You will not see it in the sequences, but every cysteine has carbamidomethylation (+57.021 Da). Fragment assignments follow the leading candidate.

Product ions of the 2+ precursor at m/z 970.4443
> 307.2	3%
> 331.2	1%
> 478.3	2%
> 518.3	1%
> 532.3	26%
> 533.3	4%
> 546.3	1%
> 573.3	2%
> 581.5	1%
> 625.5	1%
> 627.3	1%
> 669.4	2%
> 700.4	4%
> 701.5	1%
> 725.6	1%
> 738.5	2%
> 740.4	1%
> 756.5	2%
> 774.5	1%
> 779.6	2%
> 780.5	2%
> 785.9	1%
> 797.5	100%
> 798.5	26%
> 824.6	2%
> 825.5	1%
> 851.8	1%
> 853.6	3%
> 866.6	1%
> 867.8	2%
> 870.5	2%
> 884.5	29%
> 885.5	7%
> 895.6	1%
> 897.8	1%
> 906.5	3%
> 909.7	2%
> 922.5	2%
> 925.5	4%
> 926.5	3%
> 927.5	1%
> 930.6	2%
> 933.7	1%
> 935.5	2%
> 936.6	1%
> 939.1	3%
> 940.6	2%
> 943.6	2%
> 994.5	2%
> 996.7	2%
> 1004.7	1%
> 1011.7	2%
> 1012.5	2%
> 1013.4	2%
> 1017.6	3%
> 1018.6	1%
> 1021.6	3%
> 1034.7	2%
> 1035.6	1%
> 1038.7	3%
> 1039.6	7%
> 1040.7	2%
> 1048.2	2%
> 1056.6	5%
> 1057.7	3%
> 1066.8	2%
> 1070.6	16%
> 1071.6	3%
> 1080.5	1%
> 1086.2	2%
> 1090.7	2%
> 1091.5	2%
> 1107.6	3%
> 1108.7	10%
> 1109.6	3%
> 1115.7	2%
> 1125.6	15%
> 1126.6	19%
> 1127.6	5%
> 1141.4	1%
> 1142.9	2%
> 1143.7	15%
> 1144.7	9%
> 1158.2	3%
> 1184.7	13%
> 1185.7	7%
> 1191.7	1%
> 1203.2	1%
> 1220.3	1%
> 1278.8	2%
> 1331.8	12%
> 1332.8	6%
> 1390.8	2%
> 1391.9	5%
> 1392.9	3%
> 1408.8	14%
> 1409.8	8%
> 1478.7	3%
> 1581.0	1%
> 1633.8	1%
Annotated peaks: 307.2 is y2 +CK | 532.3 is y4 +PQ | 700.4 is y6 +PA | 797.5 is y7 +P | 884.5 is y8 +S | 1070.6 is y9 +W | 1184.7 is y10 +N | 1331.8 is y11 +F | 1478.7 is y12 +F | 1056.6 is b8 | 1143.7 is b9 +S | 1408.8 is b12 +PPA | 738.5 is b6-H2O | 1038.7 is b8-H2O | 1039.6 is b8-NH3 | 1125.6 is b9-H2O | 1126.6 is b9-NH3 | 1390.8 is b12-H2O | 1115.7 is a9 | 533.3 is y4 isotope | 701.5 is y6 isotope | 798.5 is y7 isotope | 885.5 is y8 isotope | 1040.7 is b8-NH3 isotope | 1057.7 is b8 isotope | 1071.6 is y9 isotope | 1127.6 is b9-NH3 isotope | 1144.7 is b9 isotope | 1185.7 is y10 isotope | 1332.8 is y11 isotope | 1409.8 is b12 isotope
Proposed peptide: ISCTFFNWSPPAPQCK
Match confidence: 99%
Formula: C88H126N22O24S2 | Error: -0.8 ppm | Explained intensity: 73% | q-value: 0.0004 | Measured neutral mass: 1938.874 Da

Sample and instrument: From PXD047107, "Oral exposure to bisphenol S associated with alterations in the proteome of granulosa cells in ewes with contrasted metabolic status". The sample was prepared from Ovis aries. The sample: strain: Ile-de-France; material: granulosa cells from preovulatory follicles; fraction: gel band 3. The proteins underwent trypsin digestion. Data were collected on LTQ Orbitrap Velos. MS2 resolution: low (0.5 m/z tolerance).